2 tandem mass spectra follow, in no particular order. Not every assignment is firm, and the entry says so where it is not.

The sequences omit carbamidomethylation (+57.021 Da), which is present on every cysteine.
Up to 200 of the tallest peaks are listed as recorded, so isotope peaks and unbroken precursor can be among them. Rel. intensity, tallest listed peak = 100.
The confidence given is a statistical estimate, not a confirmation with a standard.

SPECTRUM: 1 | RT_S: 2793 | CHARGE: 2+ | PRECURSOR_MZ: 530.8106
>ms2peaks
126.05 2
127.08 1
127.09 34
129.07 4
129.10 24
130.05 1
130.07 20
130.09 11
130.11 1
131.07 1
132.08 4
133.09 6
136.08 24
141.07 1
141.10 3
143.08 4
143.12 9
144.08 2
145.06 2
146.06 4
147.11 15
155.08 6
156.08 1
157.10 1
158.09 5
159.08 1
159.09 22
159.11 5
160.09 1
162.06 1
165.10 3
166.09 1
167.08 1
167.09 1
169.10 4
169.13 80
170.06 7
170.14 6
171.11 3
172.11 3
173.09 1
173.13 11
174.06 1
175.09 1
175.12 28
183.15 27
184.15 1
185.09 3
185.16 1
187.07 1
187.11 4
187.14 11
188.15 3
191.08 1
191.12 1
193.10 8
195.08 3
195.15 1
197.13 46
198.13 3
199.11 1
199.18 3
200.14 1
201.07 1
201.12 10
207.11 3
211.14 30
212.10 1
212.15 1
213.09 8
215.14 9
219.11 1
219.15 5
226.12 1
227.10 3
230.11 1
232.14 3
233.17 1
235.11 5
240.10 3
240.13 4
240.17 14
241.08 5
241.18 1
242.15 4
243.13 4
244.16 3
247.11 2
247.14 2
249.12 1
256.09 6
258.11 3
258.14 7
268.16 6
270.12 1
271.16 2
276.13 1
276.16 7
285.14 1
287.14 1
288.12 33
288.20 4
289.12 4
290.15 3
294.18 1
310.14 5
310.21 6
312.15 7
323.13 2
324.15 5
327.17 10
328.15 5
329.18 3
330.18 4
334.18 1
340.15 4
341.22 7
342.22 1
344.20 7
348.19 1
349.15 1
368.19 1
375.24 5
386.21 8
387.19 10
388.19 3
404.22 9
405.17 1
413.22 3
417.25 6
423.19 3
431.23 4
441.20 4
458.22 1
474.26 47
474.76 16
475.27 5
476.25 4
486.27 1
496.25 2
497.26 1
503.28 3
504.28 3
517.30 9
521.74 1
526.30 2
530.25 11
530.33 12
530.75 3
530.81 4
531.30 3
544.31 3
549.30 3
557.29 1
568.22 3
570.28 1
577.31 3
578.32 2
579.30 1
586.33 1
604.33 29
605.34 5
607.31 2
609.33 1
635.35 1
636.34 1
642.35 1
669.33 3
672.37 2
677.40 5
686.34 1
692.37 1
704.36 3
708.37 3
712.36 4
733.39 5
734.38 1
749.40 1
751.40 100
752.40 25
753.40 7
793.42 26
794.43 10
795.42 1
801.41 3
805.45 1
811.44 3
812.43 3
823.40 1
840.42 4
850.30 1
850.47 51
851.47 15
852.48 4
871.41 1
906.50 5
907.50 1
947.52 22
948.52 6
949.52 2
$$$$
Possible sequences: {"LPVFSLQEK": "almost certain, 99%"}
PTMs: none | Species: Homo sapiens | Measured neutral mass: 1059.607 Da
Peaks accounted for:
y6 751.40
y7 850.47
y8++ 474.26
b2 211.14
y5 604.33
a2 183.15
y6 isotope 752.40
y1-H2O 129.10
y8 947.52
y8++ isotope 474.76
y1 147.11
y7 isotope 851.47
y1-NH3 130.09
y3-NH3 387.19
y4 517.30
y3 404.22
y3-H2O 386.21
y2-H2O 258.14
internal PVF 344.20
y2 276.16
y6 2nd isotope 753.40
y8 isotope 948.52
b3 310.21
y8++ 2nd isotope 475.27
y6-H2O 733.39
internal FSLQ 476.25
internal PVFS 431.23
y7 2nd isotope 852.48
internal FSL-H2O 330.18
precursor++ 530.81
internal SLQ 329.18
b5 544.31
y3-NH3 isotope 388.19
b5-H2O 526.30
internal PVFSLQ 672.37
y8 2nd isotope 949.52
a2 isotope 184.15
b2 isotope 212.15
internal VFS 334.18
internal SLQE 458.22
internal FSL 348.19

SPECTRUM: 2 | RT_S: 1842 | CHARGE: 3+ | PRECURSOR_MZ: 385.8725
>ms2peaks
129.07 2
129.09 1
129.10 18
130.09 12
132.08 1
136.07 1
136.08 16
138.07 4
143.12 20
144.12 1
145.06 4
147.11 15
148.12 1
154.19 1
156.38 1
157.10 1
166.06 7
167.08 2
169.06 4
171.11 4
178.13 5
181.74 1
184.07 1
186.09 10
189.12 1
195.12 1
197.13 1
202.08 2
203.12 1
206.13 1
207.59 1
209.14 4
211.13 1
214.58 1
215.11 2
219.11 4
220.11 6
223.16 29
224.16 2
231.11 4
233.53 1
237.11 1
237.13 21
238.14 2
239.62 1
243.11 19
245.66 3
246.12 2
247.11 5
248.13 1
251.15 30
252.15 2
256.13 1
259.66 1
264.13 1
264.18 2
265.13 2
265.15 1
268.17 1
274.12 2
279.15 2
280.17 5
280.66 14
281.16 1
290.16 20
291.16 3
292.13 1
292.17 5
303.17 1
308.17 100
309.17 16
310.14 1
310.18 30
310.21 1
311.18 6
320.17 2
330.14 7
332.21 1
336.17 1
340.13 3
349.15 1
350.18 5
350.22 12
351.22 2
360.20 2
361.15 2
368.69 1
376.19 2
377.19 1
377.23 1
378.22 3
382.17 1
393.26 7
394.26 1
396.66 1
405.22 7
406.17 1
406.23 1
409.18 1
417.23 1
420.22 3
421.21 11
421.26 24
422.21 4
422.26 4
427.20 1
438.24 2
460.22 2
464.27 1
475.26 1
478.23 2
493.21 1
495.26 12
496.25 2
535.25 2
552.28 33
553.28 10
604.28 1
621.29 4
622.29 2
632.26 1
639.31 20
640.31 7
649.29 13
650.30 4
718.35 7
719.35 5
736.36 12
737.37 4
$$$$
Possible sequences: unassigned
Measured neutral mass: 1154.596 Da
Some peaks fit a peptide that may have been co-isolated: AVHLPSGGQYK/3 at m/z 386.21, with y1 147.11, b2 171.11, b3 308.17, y2 310.18, b4 421.26, y3 438.24, y4 495.26, y5 552.28, y6 639.31, y7 736.36

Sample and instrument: Sample: Homo sapiens. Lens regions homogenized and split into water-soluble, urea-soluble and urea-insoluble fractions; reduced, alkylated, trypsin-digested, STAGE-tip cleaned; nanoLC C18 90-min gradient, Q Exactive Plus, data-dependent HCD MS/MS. Sample conditions: material: lens fiber cells; extract: urea-insoluble fraction; lens region: inner nucleus. Protease for the digest: trypsin. Fragmentation was carried out by HCD.